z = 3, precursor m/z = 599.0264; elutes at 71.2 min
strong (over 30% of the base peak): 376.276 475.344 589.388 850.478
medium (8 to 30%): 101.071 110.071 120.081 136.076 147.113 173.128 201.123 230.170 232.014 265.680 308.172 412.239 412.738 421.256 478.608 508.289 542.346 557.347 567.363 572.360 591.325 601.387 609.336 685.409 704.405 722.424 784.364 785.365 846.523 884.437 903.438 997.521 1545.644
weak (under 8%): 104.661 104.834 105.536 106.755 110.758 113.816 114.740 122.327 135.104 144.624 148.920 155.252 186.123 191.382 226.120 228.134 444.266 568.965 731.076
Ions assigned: 376.276 y1 +K(tmt) | 475.344 y2 +V | 589.388 y3 +N | 846.523 y6 +GSL | 308.172 b3 +VAH | 421.256 b4 +L | 508.289 b5 +S | 609.336 b6 +T | 722.424 b7 +L | 850.478 b8 +Q | 572.360 y3-NH3 | 591.325 b6-H2O | 704.405 b7-H2O | 173.128 internal-LS-CO | 201.123 internal-LS | 228.134 internal-QV | 101.071 imm Q | 110.071 imm H | 230.170 tag ion
Top hit: VAHLSTLQVGSLNVK(tmt)
Chance of being right: 0.99
Competing matches: none found
Mods: a TMT 6/10/11-plex tag on K15 | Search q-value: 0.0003 | Protein match: Hydroxyacylglutathione hydrolase, mitochondrial (IGFALS, A0ABI7WDT4) | Location: 138-152 | Species: Felis catus

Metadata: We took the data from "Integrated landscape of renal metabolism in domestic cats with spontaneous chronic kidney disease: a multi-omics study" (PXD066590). Sample organism: Felis catus. The digest was prepared with trypsin. Spectra from Orbitrap Fusion Lumos.